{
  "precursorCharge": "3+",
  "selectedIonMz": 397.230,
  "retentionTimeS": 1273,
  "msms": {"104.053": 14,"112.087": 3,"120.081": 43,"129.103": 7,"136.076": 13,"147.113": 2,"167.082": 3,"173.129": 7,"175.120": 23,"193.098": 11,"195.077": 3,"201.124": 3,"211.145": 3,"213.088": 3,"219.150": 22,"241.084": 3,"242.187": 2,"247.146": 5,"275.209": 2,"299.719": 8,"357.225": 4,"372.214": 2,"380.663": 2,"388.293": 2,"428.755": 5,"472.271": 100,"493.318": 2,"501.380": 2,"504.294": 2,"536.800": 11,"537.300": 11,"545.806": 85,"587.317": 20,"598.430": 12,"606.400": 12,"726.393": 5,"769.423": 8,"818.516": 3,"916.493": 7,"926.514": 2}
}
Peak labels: imm(R-NH3) (112.087) | imm(F) (120.081) | internal SL-CO (173.129) | y1 (175.120) | internal SL (201.124) | a2 (219.150) | b2 (247.146) | internal SLR (357.225) | y6++ (372.214) | y7++ (428.755) | y8++ (472.271) | internal FSLR (504.294) | y9-H2O++ (536.800) | y9-H2O++ isotope (537.300) | y9++ (545.806) | y5 (587.317) | y6-NH3 (726.393) | y8-NH3 (926.514)
Candidate: VFSLRPVTDR
Certainty: very strong
Calculated mass: 1188.6615 Da; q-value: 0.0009; From protein: Endonuclease MutS2 (mutS2, A0A1M6F579); Location: 89-98; Measured neutral mass: 1188.668 Da

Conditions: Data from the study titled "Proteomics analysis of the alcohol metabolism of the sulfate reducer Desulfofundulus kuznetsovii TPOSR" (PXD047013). The sample was prepared from Desulfofundulus sp. TPOSR. Experimental condition: strain: TPOSR (DSM 110707); genome: GCF_011393055.1; material: cells; treatment: lactate (20 mM) as electron donor; time: mid-exponential phase. enzyme=trypsin. Spectra from Orbitrap Exploris 480, fragmentation method HCD.